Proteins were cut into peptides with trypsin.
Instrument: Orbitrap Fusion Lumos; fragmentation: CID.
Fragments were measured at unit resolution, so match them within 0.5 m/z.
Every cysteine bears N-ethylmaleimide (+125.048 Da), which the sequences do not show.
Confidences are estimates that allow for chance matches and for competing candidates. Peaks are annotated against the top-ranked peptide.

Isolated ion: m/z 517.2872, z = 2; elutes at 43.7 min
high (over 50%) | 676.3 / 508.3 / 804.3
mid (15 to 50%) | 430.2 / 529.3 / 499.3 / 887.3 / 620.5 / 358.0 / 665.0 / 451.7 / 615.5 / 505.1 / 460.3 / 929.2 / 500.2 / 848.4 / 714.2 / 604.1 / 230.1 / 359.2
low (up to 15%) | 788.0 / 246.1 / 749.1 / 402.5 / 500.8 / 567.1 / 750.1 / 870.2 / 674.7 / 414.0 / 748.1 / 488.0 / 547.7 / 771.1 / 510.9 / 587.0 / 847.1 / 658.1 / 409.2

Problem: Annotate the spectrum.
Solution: 246.1 -> y2 +VK; 359.2 -> y3 +L; 430.2 -> y4 +A; 529.3 -> y5 +V; 676.3 -> y6 +F; 804.3 -> y7 +Q; 402.5 -> y7++; 460.3 -> y8++ +D; 358.0 -> b3 +NDQ; 505.1 -> b4 +F; 604.1 -> b5 +V; 887.3 -> b8 +ALV; 488.0 -> b4-NH3; 587.0 -> b5-NH3; 658.1 -> b6-NH3; 508.3 -> precursor-H2O++

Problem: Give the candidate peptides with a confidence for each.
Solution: NDQFVALVK, secure, 99%

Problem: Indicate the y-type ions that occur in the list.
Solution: y2, y3, y4, y5, y6, y7 and y8.

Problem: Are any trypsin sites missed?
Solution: Zero.

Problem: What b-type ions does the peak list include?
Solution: b3, b4, b5 and b8.

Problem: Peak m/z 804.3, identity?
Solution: m/z 804.3 is assigned as y7, that is, the last 7 residues (QFVALVK), charge 1+.